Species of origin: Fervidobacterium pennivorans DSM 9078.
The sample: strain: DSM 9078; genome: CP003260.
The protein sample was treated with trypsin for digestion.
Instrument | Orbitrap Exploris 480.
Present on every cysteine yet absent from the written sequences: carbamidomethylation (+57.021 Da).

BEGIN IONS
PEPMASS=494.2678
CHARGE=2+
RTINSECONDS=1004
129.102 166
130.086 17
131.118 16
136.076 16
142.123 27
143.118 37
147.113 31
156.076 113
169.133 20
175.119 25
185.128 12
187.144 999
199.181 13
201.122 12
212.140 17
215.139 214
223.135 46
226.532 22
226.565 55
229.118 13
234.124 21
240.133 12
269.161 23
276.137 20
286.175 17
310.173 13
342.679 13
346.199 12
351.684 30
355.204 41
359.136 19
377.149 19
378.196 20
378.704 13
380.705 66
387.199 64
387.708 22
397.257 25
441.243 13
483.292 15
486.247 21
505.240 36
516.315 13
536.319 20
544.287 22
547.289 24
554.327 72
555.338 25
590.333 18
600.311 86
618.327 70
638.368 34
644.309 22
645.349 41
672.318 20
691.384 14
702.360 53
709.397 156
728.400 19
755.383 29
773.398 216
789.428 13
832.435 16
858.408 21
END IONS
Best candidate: TIAGTM(ox)KIH (0.99)
Modifications: oxidation on M6 | Elemental formula: C42H74N12O13S | Error: -0.9 ppm | Intensity explained: 61% | Bond coverage: 6 of 8 | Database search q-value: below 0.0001 | From protein: 8-amino-7-ketopelargonate synthase (Ferpe_1636, H9UDV1) | Residues: 78-86 | Taxon: Fervidobacterium pennivorans | Precursor neutral mass: 986.521 Da | Specificity: one end was not made by the enzyme
Assigned peaks: 156.08 = y1; 185.13 = int(IA); 187.14 = a2; 215.14 = b2; 269.16 = y2; 276.14 = int(M(ox)K); 286.18 = b3; 342.68 = y6-H2O 2+; 351.68 = y6 2+; 355.20 = y7-CH4SO 2+; 377.15 = int(AGTM(ox)); 378.20 = y7-H2O 2+; 387.20 = y7 2+; 397.26 = y3; 544.29 = y4; 702.36 = y6; 709.40 = y7-CH4SO; 755.38 = y7-H2O; 773.40 = y7